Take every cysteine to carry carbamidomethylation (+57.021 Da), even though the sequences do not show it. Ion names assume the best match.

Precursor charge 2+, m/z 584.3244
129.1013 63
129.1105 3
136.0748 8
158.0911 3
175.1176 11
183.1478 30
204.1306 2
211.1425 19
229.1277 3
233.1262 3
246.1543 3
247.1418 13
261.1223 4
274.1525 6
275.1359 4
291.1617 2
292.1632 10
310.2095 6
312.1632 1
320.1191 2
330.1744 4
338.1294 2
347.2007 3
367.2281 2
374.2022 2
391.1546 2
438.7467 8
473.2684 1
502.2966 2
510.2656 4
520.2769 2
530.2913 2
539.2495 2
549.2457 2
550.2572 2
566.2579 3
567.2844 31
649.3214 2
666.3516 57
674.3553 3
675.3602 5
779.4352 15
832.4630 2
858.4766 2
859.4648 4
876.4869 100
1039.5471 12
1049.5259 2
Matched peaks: 175.1176 -> y_1 +R; 246.1543 -> y_2 +A; 347.2007 -> y_3 +T; 510.2656 -> y_4 +Y; 567.2844 -> y_5 +G; 666.3516 -> y_6 +V; 779.4352 -> y_7 +I; 876.4869 -> y_8 +P; 438.7467 -> y_8++; 1039.5471 -> y_9 +Y; 520.2769 -> y_9++; 292.1632 -> b_2 +KY; 502.2966 -> b_4 +PI; 158.0911 -> y_1-NH3; 229.1277 -> y_2-NH3; 330.1744 -> y_3-NH3; 550.2572 -> y_5-NH3; 649.3214 -> y_6-NH3; 858.4766 -> y_8-H2O; 859.4648 -> y_8-NH3; 274.1525 -> b_2-H2O; 275.1359 -> b_2-NH3; 183.1478 -> internal PI-CO; 211.1425 -> internal PI; 233.1262 -> internal YP-CO; 261.1223 -> internal YP; 310.2095 -> internal PIV; 367.2281 -> internal PIVG; 374.2022 -> internal YPI; 473.2684 -> internal YPIV; 530.2913 -> internal PIVGY; 136.0748 -> imm(Y)
Top hit: KYPIVGYTAR
Probability correct: 99%
Alternative assignments: none found
Modifications: none; Formula: C55H86N14O14; Calculated mass: 1166.6448 Da; Intensity explained: 77%; Cleavages seen: 9 of 9; Protein: Neudesin (NENF, Q9UMX5); Location: 136-145; Measured neutral mass: 1166.634 Da

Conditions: Species of origin: Homo sapiens. For these spectra the fragmentation method was HCD.